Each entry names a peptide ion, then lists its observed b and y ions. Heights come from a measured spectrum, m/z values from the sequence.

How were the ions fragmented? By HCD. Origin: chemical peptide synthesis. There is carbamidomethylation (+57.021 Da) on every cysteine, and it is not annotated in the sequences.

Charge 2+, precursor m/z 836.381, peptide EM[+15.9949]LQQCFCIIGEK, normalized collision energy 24
* 147.113|14 (y1)
* 276.155|7 (y2)
* 277.085|37 (b2)
* 333.177|100 (y3)
* 390.169|18 (b3)
* 446.261|44 (y4)
* 513.741|1 (y8(2+))
* 518.228|9 (b4)
* 559.345|14 (y5)
* 577.770|5 (y9(2+))
* 641.800|12 (y10(2+))
* 646.286|8 (b5)
* 698.342|22 (y11(2+))
* 719.376|29 (y6)
* 771.859|5 (y12(2+))
* 806.317|4 (b6)
* 866.444|31 (y7)
* 953.386|5 (b7)
* 1026.475|68 (y8)
* 1113.416|3 (b8)
* 1154.533|76 (y9)
* 1226.500|6 (b9)
* 1282.592|37 (y10)
* 1339.584|6 (b10)
* 1395.676|32 (y11)
* 1525.648|1 (b12)

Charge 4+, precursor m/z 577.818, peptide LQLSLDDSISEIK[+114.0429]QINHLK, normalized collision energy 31
* 147.113|7 (y1)
* 242.150|29 (b2)
* 260.197|5 (y2)
* 355.234|8 (b3)
* 397.256|6 (y3)
* 441.917|3 (y10(3+))
* 442.266|9 (b4)
* 479.612|2 (y11(3+))
* 497.793|8 (y7(2+))
* 511.299|11 (y4)
* 554.335|16 (y8(2+))
* 555.350|5 (b5)
* 585.307|2 (y14(3+))
* 618.857|8 (y9(2+))
* 624.383|8 (y5)
* 662.373|100 (y10(2+))
* 670.377|5 (b6)
* 718.915|22 (y11(2+))
* 752.441|13 (y6)
* 762.431|12 (y12(2+))
* 785.404|5 (b7)
* 819.944|11 (y13(2+))
* 872.436|8 (b8)
* 877.458|15 (y14(2+))
* 934.000|8 (y15(2+))
* 977.516|11 (y16(2+))
* 994.579|9 (y7)
* 1323.738|3 (y10)

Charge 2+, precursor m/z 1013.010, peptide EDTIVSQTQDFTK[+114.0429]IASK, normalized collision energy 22
* 234.145|21 (y2)
* 305.182|54 (y3)
* 346.124|33 (b3)
* 418.266|36 (y4)
* 459.209|53 (b4)
* 558.277|63 (b5)
* 645.309|18 (b6)
* 734.376|20 (y12(2+))
* 761.452|18 (y6)
* 783.910|30 (y13(2+))
* 890.976|20 (y15(2+))
* 1023.547|23 (y8)
* 1151.605|28 (y9)
* 1252.653|74 (y10)
* 1380.712|24 (y11)
* 1467.744|100 (y12)
* 1566.812|31 (y13)
* 1720.839|20 (b14)

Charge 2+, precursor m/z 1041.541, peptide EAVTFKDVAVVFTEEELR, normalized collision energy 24
* 175.119|15 (y1)
* 288.203|13 (y2)
* 401.203|12 (b4)
* 767.909|15 (y13(2+))
* 776.378|17 (y6)
* 841.443|34 (y14(2+))
* 890.462|55 (b8)
* 891.967|74 (y15(2+))
* 923.447|51 (y7)
* 941.501|18 (y16(2+))
* 961.499|32 (b9)
* 977.020|15 (y17(2+))
* 1022.515|68 (y8)
* 1060.567|37 (b10)
* 1121.584|31 (y9)
* 1159.636|28 (b11)
* 1192.621|60 (y10)
* 1291.689|28 (y11)
* 1406.716|100 (y12)
* 1534.811|38 (y13)
* 1794.880|13 (b16)